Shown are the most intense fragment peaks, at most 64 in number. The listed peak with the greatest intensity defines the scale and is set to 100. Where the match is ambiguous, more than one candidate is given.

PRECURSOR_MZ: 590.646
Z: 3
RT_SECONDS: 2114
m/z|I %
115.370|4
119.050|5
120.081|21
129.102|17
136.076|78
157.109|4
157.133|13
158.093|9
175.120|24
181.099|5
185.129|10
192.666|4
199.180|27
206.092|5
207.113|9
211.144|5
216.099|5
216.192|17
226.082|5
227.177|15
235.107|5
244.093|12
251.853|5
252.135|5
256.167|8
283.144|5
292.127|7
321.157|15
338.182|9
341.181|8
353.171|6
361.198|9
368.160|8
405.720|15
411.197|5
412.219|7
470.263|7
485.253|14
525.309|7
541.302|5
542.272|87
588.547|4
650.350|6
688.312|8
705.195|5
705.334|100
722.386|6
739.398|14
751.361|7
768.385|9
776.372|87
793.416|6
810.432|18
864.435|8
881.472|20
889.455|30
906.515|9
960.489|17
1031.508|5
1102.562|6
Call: LLNEPTAAALAYGFYR, 99%
Elemental formula: C83H124N20O23
Calculated mass: 1768.9148 Da
Explained intensity: 81%
Bonds covered: 12 of 15
From protein: Hsp70-like protein (H312_02450, A0A059EYP3)
Explained peaks: 175.120 = y1 +R; 338.182 = y2 +Y; 485.253 = y3 +F; 542.272 = y4 +G; 705.334 = y5 +Y; 353.171 = y5++; 776.372 = y6 +A; 889.455 = y7 +L; 960.489 = y8 +A; 1102.562 = y10 +AA; 227.177 = b2 +LL; 470.263 = b4 +NE; 739.398 = b7 +PTA; 810.432 = b8 +A; 881.472 = b9 +A; 157.109 = y1-H2O; 158.093 = y1-NH3; 321.157 = y2-NH3; 688.312 = y5-NH3; 650.350 = b6-H2O; 793.416 = b8-NH3; 199.180 = a2; 157.133 = int AL-CO; 185.129 = int AL; 207.113 = int AY-CO; 216.099 = int NE-CO; 226.082 = int NE-H2O; 235.107 = int AY; 244.093 = int NE; 256.167 = int AAL; 292.127 = int AYG; 341.181 = int PTAA; 368.160 = int YGF; 412.219 = int PTAAA; 120.081 = imm. F; 136.076 = imm. Y

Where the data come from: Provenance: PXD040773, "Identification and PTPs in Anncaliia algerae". Sample species: Anncaliia algerae. Conditions of this sample: material: purified polar tubes from germinated spores; extract: sequential extract: 2.5% SDS, then 2.5% SDS with 100 mM DTT. The digest was prepared with trypsin. Mass spectrometer Q Exactive HF, fragmentation HCD.